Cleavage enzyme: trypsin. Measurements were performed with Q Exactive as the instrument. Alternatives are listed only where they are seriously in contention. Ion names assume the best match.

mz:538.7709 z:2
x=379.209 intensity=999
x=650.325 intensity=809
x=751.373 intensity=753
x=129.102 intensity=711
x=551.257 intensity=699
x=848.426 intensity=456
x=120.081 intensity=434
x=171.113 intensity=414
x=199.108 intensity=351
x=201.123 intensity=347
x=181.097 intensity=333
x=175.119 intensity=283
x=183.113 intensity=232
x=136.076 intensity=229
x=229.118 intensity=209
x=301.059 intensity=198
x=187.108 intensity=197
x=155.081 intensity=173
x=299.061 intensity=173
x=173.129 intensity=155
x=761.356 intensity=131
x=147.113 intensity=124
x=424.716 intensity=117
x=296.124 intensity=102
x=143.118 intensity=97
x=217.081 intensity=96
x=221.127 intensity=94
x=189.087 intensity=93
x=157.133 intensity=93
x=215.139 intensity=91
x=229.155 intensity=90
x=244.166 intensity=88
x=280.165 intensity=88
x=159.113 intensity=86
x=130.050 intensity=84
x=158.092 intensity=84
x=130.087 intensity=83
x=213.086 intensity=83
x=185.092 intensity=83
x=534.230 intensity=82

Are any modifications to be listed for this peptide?
No modifications to list.

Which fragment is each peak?
175.119: y(1), 379.209: y(3), 551.257: y(5), 650.325: y(6), 751.373: y(7), 848.426: y(8), 424.716: y(8)^2+, 229.118: b(2), 158.092: y(1)-NH3, 534.230: y(5)-NH3, 201.123: a(2), 171.113: int. PT-CO, 181.097: int. PT-H2O, 185.092: int. DP-CO, 199.108: int. PT, 213.086: int. DP, 120.081: imm. F

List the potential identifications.
IDPTVGDGFR
Match probability: 0.99
Alternatives: n/a

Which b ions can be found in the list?
b2.